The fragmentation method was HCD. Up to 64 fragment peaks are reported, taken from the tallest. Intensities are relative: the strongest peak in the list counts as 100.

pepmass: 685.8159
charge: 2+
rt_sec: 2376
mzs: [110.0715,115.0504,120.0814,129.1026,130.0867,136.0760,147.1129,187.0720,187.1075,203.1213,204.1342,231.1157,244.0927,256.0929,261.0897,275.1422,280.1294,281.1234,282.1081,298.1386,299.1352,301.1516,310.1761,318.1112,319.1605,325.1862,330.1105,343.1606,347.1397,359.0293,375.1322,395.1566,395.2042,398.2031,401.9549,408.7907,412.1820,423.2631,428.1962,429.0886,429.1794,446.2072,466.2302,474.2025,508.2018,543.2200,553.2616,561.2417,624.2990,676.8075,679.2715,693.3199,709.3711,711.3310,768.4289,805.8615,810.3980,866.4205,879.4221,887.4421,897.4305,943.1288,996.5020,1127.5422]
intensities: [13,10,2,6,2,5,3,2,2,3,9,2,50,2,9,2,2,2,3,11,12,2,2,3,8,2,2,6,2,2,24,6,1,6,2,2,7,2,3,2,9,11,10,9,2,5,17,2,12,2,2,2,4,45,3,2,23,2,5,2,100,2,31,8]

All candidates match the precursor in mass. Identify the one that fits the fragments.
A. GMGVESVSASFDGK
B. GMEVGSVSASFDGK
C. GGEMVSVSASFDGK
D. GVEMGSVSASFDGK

GGEMVSVSASFDGK, choice C.

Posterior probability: 99%
Fragment annotation:
147.1129	y1
204.1342	y2
319.1605	y3
466.2302	y4
553.2616	y5
624.2990	y6
711.3310	y7
810.3980	y8
897.4305	y9
996.5020	y10
1127.5422	y11
115.0504	b2
244.0927	b3
375.1322	b4
474.2025	b5
129.1026	y1-H2O
130.0867	y1-NH3
187.1075	y2-NH3
301.1516	y3-H2O
693.3199	y7-H2O
879.4221	y9-H2O
543.2200	b6-H2O
347.1397	a4
446.2072	a5
676.8075	prec-H2O^2+
187.0720	int GE
203.1213	int MV-CO
231.1157	int MV
261.0897	int EM
318.1112	int GEM
120.0814	immonium F